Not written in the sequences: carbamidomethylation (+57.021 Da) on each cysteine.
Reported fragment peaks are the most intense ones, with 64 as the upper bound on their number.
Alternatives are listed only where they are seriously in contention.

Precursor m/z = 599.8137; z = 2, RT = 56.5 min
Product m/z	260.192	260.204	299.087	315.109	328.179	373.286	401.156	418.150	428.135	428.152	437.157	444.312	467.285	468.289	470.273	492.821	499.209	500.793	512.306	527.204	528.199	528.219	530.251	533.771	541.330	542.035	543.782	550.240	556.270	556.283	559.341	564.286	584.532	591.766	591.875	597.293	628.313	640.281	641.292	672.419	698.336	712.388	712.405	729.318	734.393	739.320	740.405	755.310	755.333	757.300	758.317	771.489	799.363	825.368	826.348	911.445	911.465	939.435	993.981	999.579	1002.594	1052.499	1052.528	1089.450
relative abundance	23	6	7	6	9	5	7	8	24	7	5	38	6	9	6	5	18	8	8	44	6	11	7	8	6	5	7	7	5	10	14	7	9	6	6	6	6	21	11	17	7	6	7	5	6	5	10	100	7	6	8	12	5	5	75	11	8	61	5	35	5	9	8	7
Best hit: unidentified
Precursor neutral mass: 1197.613 Da

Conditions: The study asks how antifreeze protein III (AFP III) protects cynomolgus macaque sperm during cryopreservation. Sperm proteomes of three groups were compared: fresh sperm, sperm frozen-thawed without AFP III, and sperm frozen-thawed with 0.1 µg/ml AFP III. Recorded for this sample: organism: Macaca fascicularis; material: sperm. The digesting enzyme was trypsin. For these measurements the instrument was timsTOF Pro.